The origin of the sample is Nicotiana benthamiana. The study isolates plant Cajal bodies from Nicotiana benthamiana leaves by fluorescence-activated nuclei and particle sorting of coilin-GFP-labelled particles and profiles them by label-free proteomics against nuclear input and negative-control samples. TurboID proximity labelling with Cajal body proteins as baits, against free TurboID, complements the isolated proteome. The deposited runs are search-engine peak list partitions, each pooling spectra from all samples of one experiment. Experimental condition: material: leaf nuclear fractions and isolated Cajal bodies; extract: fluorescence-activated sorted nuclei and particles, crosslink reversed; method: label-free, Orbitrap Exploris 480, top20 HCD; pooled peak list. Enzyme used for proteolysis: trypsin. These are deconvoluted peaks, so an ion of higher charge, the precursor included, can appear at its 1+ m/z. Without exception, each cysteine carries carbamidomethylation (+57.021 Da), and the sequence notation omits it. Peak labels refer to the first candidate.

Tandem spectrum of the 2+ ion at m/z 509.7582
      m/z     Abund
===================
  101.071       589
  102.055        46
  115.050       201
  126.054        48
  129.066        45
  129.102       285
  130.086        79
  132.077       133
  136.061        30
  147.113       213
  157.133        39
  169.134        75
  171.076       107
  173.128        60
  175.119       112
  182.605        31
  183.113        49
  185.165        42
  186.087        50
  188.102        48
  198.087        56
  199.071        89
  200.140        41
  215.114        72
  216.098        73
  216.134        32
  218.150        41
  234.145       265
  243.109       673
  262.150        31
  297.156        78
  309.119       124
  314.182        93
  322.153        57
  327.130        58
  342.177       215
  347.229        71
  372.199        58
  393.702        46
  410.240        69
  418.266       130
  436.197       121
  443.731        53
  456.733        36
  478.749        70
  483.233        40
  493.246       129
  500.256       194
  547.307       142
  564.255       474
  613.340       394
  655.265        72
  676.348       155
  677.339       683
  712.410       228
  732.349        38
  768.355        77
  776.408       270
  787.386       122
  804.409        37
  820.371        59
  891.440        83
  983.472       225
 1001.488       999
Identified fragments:
mz,ion
175.119,y1
322.153,y2
436.197,y3
564.255,y4
677.339,y5
776.408,y6
115.050,b2
243.109,b3
342.177,b4
372.199,y3-CH4SO
500.256,y4-CH4SO
613.340,y5-CH4SO
712.410,y6-CH4SO
215.114,a3
314.182,a4
101.071,immonium Q
Matches:
- GGQVIQNM(ox)R (99%)
PTMs: oxidation on M8
Theoretical neutral mass: 1017.5026 Da
Mass error: -0.7 ppm
Backbone bonds with an ion: 7 of 8
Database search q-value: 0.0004
Measured neutral mass: 1017.502 Da